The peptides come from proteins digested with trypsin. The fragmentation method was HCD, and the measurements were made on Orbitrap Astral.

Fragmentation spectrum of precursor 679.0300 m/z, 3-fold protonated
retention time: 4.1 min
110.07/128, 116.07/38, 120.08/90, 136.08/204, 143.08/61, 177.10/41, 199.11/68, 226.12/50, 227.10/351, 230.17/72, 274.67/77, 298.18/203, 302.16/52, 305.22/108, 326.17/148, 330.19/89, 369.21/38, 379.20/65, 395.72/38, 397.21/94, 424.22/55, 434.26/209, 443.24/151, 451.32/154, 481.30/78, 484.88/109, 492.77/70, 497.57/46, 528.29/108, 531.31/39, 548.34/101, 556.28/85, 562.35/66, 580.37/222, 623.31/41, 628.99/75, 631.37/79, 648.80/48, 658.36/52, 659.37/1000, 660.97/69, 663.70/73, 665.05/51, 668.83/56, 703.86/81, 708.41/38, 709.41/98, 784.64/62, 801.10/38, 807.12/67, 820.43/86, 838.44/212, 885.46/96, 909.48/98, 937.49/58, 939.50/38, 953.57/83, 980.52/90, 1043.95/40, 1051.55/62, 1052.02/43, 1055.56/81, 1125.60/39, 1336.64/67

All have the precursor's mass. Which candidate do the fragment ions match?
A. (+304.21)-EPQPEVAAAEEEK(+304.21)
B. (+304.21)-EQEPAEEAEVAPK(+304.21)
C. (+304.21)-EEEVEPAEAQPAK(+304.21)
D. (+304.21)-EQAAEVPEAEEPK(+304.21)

A. Looking at matched b and y ions, we get 12 for A, 2 for B, 2 for C and 2 for D.

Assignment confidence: near certain
Peak assignments: {"451.32": "y1+", "580.37": "y2+", "709.41": "y3+", "838.44": "y4+", "909.48": "y5+", "980.52": "y6+", "1051.55": "y7+", "434.26": "b1+", "531.31": "b2+", "659.37": "b3+", "885.46": "b5+", "1055.56": "b7+", "562.35": "y2-H2O+", "820.43": "y4-H2O+", "631.37": "a3+", "326.17": "int. PEV", "397.21": "int. PEVA", "305.22": "cleaved tag"}